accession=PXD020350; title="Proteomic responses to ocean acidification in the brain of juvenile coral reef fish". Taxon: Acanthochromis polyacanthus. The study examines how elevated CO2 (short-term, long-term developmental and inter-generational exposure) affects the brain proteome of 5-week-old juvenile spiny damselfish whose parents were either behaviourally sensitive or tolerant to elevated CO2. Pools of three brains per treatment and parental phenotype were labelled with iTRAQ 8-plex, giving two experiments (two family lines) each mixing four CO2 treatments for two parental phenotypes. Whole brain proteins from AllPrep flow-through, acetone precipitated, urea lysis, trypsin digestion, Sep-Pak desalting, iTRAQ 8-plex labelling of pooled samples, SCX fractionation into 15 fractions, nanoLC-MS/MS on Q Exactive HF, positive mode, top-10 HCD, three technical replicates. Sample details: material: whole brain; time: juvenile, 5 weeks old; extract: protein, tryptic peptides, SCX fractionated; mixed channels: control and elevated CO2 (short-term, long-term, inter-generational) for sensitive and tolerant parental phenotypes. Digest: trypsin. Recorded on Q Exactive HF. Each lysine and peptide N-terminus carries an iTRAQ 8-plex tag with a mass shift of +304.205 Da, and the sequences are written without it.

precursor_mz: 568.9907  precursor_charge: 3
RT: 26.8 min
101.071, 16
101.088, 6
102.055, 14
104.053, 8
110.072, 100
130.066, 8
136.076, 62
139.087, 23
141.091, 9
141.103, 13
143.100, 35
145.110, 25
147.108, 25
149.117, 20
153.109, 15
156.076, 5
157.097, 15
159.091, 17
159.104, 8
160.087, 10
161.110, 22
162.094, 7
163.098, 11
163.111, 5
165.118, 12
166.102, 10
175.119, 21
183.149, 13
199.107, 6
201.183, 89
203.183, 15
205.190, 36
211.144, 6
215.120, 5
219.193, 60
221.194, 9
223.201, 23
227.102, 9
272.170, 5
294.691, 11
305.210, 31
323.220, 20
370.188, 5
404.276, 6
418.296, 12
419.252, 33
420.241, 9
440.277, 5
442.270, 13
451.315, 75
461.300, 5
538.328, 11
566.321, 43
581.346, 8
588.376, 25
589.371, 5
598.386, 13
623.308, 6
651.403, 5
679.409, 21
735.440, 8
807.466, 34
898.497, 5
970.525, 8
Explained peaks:
y1+: 451.32
y2+: 588.38
y2++: 294.69
y3+: 735.44
y4+: 898.50
b1+: 419.25
b2+: 566.32
b3+: 679.41
b4+: 807.47
b5+: 970.53
a2+: 538.33
a3+: 651.40
imm(Q): 101.07
imm(H): 110.07
imm(Y): 136.08
tag ion: 305.21
Best candidate: NFLQYFHK [firm, 99%]
Monoisotopic mass: 1703.9609 Da
Explained intensity: 40%
Cleavages seen: 7 of 7
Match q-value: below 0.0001
Species: Acanthochromis polyacanthus
Observed mass: 1703.950 Da
Order not shown by the fragments: none